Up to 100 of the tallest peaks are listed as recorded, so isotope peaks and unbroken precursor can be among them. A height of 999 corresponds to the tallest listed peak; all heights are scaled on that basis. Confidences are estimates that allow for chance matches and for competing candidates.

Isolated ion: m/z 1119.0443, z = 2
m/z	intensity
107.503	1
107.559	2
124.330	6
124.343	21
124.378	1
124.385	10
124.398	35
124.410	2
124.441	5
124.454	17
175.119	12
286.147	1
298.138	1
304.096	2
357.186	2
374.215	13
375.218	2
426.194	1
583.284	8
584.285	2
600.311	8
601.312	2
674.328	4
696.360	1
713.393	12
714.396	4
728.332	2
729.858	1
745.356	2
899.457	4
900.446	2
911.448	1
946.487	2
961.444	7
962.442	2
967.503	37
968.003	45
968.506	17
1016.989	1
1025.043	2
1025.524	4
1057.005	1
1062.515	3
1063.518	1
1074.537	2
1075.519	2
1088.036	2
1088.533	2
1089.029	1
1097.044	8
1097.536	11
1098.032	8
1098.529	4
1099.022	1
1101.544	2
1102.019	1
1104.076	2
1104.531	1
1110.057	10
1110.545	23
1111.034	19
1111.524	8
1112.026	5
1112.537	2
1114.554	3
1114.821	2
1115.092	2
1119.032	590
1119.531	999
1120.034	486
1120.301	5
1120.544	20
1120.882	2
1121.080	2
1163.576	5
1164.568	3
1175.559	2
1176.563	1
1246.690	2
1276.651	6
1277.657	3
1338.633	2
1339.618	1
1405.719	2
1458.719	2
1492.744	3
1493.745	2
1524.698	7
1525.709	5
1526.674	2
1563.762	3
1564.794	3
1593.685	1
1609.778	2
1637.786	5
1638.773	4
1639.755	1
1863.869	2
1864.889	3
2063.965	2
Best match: MGDLTRASEITYGELPEAQR
Confidence: 99%
PTMs: none | Elemental formula: C94H153N27O34S | Calculated mass: 2236.0794 Da | Matched intensity: 11% | Bonds covered: 12 of 19 | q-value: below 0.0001 | From protein: Chaperone protein ClpB (clpB, B2UQD4) | Residues: 491-510 | Order not fixed by the main ion series: M1-D3, L4-R6, G13-E14, P16-E17, A18-Q19
Fragment annotation: 968.003 y17++ 13C | 967.503 y17++ | 1110.545 precursor-NH3++ | 968.506 y17++ 13C2 | 374.215 y3 | 175.119 y1 | 713.393 y6 | 1110.057 precursor-H2O++ | 583.284 y5-NH3 | 600.311 y5 | 1524.698 b14 | 961.444 b9 | 1276.651 y11 | 1525.709 b14 13C | 1163.576 y10 | 1637.786 b15 | 714.396 y6 13C | 674.328 b6 | 899.457 y8 | 1277.657 y11 13C | 1492.744 y13 | 1062.515 y9 | 1563.762 y14 | 304.096 b3 | 1493.745 y13 13C | 1074.537 b10 | 962.442 b9 13C | 1863.869 b17 | 584.285 y5-NH3 13C | 375.218 y3 13C | 1338.633 b12 | 601.312 y5 13C | 357.186 y3-NH3 | 1405.719 y12 | 745.356 b7 | 1175.559 b11 | 728.332 b7-NH3 | 1609.778 a15 | 1063.518 y9 13C | 1176.563 b11 13C | 298.138 PEA internal | 696.360 y6-NH3 | 286.147 y2-NH3

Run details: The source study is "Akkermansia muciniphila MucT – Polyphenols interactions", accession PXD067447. Organism: Akkermansia muciniphila ATCC BAA-835. Conditions of this sample: strain: MucT (ATCC BAA-835); material: cells; medium: basal medium; treatment: vehicle control; time: 21 h. The sample was digested using trypsin. Instrument = Orbitrap Exploris 480; fragmentation = HCD.